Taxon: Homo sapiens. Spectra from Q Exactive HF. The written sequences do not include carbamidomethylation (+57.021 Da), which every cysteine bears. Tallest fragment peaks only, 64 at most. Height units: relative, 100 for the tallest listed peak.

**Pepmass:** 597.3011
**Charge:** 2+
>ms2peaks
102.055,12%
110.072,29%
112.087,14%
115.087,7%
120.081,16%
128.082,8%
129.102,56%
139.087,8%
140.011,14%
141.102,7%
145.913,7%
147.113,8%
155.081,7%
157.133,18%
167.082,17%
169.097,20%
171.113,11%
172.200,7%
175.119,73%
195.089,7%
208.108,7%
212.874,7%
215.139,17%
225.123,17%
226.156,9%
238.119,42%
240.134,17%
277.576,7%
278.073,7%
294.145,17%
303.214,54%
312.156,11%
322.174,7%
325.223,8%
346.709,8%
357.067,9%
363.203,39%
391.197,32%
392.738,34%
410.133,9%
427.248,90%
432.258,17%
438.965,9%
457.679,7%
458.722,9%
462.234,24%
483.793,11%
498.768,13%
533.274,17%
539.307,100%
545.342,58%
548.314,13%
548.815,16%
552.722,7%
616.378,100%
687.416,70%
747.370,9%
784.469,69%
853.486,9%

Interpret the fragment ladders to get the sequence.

The precursor at m/z 597.3011 with charge 2+ has a neutral mass of 1192.588 Da.

Start at 19.018 (water plus a proton) and follow the y series from the C-terminus:
y1 175.119: +156.101 = R
y2 303.214: +128.095 = K
y3 432.258: +129.044 = E
y4 545.342: +113.084 = L/I
y5 616.378: +71.036 = A
y6 687.416: +71.038 = A
y7 784.469: +97.053 = P
MH+ minus the last y ion: 409.13 = a gap that this step does not resolve

What the steps support is (409.13 Da)PAALEKR; they leave the rest open. Each L may be isoleucine.

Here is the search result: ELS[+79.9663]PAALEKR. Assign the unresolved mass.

409.13: ELS[+79.9663], 409.125 by calculation
Its calculated mass is 1192.585 Da, and the precursor gives 1192.588.

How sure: almost certain
Ion assignments: a(1) at 102.055; immonium R-NH3 at 112.087; internal-PA-CO at 141.102; internal-PA at 169.097; y(1) at 175.119; a(2) at 215.139; b(2)-H2O at 225.123; internal-PAA at 240.134; y(2) at 303.214; b(3)-H3PO4 at 312.156; y(7)^2 at 392.738; b(3) at 410.133; y(8)-H3PO4^2 at 427.248; y(3) at 432.258; y(9)-H3PO4^2 at 483.793; y(4) at 545.342; precursor-H3PO4^2 at 548.314; precursor-H3PO4^2 M+1 at 548.815; y(5) at 616.378; y(6) at 687.416; y(7) at 784.469; y(8)-H3PO4 at 853.486